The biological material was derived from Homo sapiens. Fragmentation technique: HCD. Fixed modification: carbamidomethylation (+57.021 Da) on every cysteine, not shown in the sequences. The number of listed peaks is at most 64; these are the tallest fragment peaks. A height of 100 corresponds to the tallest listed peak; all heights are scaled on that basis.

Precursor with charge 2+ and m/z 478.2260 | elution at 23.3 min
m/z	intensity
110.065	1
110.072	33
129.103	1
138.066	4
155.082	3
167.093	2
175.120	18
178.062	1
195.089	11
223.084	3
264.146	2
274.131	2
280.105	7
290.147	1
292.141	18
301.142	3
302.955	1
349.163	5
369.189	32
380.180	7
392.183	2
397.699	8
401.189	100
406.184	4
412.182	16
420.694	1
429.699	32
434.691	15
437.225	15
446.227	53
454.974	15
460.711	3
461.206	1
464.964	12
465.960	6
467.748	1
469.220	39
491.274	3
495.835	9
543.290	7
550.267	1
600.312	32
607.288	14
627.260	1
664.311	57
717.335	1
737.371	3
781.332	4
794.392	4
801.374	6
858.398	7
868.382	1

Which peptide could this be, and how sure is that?
PGHGGIM[Oxidation]DR
Confidence: almost certain

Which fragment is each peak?
imm(H) 110.072
b(2) 155.082
internal GH-CO 167.093
y(1) 175.120
internal GH 195.089
a(3) 264.146
b(3)-H2O 274.131
y(2) 290.147
b(3) 292.141
b(4) 349.163
y(7)-CH4SO 2+ 369.189
y(7)-H2O 2+ 392.183
y(8)-CH4SO 2+ 397.699
y(7) 2+ 401.189
b(5) 406.184
y(8)-H2O 2+ 420.694
y(8) 2+ 429.699
precursor-CH4SO 2+ 446.227
precursor-H2O 2+ 469.220
y(5)-CH4SO 543.290
y(4) 550.267
y(6)-CH4SO 600.312
y(5) 607.288
y(6) 664.311
b(8)-CH4SO 717.335
y(7)-CH4SO 737.371
b(8) 781.332
y(8)-CH4SO 794.392
y(7) 801.374
y(8) 858.398

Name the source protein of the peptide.
Phosphatidate cytidylyltransferase 1 (CDS1, Q92903), residues 391 to 399 (not unique: other genes encoding it, 1).

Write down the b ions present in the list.
b2, b3, b4, b5 and b8.

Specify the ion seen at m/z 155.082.
The ion b(2) accounts for m/z 155.082: the first 2 residues (PG), charge 1+.